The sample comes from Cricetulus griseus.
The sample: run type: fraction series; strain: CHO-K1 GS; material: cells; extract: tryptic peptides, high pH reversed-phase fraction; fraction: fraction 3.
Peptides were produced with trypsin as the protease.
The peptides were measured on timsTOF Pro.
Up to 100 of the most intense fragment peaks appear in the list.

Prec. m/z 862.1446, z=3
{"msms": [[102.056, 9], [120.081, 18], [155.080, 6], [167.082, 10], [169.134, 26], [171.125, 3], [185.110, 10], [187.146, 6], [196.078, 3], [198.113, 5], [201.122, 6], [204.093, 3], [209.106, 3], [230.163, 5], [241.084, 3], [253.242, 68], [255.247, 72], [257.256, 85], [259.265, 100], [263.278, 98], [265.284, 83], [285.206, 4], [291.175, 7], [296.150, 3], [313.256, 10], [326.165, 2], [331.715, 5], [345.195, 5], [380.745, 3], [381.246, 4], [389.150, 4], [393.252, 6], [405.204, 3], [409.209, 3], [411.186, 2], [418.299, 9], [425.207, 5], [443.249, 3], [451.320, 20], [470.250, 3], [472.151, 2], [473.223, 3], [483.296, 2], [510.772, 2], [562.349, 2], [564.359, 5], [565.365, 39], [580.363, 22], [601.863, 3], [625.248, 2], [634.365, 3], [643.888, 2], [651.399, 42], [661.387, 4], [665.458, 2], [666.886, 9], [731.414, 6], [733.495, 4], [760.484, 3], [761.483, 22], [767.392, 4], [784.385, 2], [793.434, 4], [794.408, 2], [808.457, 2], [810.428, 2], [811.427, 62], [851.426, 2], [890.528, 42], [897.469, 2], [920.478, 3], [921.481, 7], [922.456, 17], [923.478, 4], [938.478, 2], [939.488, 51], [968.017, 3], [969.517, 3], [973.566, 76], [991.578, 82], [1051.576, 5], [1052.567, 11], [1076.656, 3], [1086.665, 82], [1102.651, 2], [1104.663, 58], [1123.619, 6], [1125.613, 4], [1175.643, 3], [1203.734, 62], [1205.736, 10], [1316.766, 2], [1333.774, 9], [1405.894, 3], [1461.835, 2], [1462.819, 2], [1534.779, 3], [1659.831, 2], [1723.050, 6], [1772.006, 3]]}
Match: (+304.21)-IFPVETLVEEAIQC(+57.02)AEK(+304.21) - very strong, 99%
Precursor error: +0.2 ppm
Share of listed intensity explained: 49%
Observed mass: 2583.412 Da
Assigned peaks:
imm(E): 102.056
imm(F): 120.081
b1: 418.299
VETL internal: 443.249
y1: 451.320
y5++: 470.250
y2-H2O: 562.349
b2: 565.365
y2: 580.363
y3-NH3: 634.365
y3: 651.399
a4: 733.495
b4: 761.483
y4-H2O: 793.434
y4-NH3: 794.408
y4: 811.427
b5: 890.528
y5-H2O: 921.481
y5-NH3: 922.456
y5: 939.488
b6-H2O: 973.566
b6: 991.578
y6: 1052.567
b7-H2O: 1086.665
b7: 1104.663
y7: 1123.619
b8: 1203.734
b10: 1461.835